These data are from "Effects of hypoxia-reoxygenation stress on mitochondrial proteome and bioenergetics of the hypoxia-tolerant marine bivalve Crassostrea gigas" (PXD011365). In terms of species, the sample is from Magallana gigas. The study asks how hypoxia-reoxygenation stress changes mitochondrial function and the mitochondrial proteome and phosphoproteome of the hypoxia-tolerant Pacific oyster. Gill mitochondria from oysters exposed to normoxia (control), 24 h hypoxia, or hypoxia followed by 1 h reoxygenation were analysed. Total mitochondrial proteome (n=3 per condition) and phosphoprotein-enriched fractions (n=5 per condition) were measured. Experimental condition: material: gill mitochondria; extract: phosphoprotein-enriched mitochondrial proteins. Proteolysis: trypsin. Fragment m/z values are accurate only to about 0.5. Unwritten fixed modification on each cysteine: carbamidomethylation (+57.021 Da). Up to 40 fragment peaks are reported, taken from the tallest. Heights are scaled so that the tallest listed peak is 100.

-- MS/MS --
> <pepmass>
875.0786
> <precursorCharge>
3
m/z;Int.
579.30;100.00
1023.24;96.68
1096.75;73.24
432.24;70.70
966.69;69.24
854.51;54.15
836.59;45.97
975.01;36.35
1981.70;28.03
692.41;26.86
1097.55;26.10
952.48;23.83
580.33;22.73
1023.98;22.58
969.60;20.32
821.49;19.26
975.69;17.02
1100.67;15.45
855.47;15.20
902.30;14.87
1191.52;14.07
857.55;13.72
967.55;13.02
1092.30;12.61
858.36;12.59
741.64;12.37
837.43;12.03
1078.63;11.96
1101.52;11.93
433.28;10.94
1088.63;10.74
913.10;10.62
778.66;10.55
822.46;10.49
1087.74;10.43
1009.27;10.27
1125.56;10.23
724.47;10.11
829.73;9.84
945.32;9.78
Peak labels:
579.30	y4
1023.24	b18 2+
1096.75	b19 2+
432.24	y3
966.69	b17 2+
854.51	b8
836.59	b15 2+
692.41	y5
952.48	y7
580.33	y4 iso1
969.60	b9
821.49	y6
1100.67	b10
855.47	b8 iso1
902.30	b16 2+
1101.52	b10 iso1
433.28	y3 iso1
822.46	y6 iso1
1087.74	b19-H2O 2+
724.47	b7-NH3
Peptide matches:
  GVDLDQLLDMSNEQLMELFPCR [0.90]
PTMs: only the fixed ones | Calculated monoisotopic mass: 2622.2128 Da | Precursor mass error: +0.4 ppm | Explained intensity: 70% | Bonds covered: 8 of 21 | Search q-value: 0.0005 | Order not fixed by the main ion series: G1-L8, S11-L15, P20-R22